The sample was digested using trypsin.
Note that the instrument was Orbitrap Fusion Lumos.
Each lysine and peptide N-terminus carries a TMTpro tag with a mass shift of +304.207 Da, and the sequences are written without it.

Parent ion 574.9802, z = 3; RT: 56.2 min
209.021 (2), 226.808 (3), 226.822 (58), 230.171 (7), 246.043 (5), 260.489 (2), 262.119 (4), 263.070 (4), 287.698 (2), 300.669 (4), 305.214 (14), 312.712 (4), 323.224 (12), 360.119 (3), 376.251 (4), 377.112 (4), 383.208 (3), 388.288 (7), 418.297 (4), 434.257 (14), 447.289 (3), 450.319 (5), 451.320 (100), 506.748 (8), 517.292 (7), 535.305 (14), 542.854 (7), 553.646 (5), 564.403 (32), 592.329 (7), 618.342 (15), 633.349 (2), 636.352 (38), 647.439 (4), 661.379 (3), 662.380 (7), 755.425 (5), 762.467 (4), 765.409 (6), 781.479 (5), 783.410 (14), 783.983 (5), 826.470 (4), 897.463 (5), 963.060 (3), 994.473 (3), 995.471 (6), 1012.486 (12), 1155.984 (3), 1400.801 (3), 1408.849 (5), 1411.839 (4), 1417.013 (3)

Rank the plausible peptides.
Q[+0.9840]TTFNDM[+15.9949]IK
Match probability: 0.99
Runners-up: none

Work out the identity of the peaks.
y1+ (451.320), b3+ (636.352), y2+ (564.403), b3-H2O+ (618.342), b2+ (535.305), whole tag (305.214), b1+ (434.257), b6+ (1012.486), b2-H2O+ (517.292), b6-NH3+ (995.471), b4-H2O+ (765.409), precursor-CH4SO+++ (553.646), b5+ (897.463), y3-CH4SO+ (647.439), internal FN (262.119), y4+ (826.470), y4-CH4SO+ (762.467), internal DM[+15.9949] (263.070), internal NDM[+15.9949] (377.112), b6-H2O+ (994.473)

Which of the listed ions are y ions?
y1, y2 and y4.

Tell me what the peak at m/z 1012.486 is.
What appears at m/z 1012.486 is b6+, namely the first 6 residues (QTTFND), charge 1+.

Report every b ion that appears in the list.
b1, b2, b3, b5 and b6.

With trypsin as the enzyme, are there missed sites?
Missed cleavages: none.